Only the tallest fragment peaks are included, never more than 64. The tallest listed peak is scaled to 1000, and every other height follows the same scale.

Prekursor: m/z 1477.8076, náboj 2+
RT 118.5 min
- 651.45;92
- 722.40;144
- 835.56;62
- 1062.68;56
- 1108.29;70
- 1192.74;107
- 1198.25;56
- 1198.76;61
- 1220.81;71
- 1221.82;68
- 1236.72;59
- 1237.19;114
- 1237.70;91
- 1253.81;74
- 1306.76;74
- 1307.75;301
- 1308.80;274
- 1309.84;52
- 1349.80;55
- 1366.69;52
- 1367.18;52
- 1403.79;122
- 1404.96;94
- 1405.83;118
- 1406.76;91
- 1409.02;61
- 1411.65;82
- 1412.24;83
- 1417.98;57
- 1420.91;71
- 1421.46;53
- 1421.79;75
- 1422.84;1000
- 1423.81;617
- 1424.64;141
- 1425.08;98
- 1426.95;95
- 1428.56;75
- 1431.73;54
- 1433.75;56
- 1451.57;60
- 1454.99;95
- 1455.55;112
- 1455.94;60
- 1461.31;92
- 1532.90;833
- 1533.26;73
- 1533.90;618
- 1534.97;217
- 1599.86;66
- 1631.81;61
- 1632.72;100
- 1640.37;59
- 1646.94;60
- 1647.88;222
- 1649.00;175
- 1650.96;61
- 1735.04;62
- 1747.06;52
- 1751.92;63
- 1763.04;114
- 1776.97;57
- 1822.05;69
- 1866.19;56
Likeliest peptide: NGFIQSLK[iTRAQ8plex]DDPSQSANLLAEAK[iTRAQ8plex] [99%]
Modifications: an iTRAQ 8-plex tag on K8 and an iTRAQ 8-plex tag on K22; Calculated mass: 2953.5970 Da; Mass error: +1.2 ppm; Share of listed intensity explained: 54%; Cleavages seen: 11 of 21; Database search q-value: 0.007; Organism: Staphylococcus aureus; Precursor neutral mass: 2953.601 Da
Explained peaks: 651.45 -> y3, 722.40 -> y4, 835.56 -> y5, 1062.68 -> y7, 1192.74 -> b8, 1198.25 -> y17^2, 1220.81 -> y9, 1221.82 -> y9 iso1, 1307.75 -> b9, 1308.80 -> b9 iso1, 1405.83 -> b10-NH3, 1406.76 -> b10-NH3 iso1, 1420.91 -> y21^2, 1422.84 -> b10, 1423.81 -> b10 iso1, 1532.90 -> y12, 1647.88 -> y13, 1649.00 -> y13 iso1, 1735.04 -> b13, 1763.04 -> y14, 1822.05 -> b14

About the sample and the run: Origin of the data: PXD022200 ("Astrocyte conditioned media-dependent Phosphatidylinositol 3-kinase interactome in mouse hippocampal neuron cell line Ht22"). The biological material was derived from Mus musculus. Sample conditions: strain: Ht22; material: cells; extract: PI3K p85 immunoprecipitate; mixed channels: astrocyte conditioned media x3, cell-free media x3, blocking-peptide negative control. The enzyme used for digestion was trypsin. Spectra from Orbitrap Fusion, fragmentation method CID. Fragment m/z values are accurate only to about 0.5.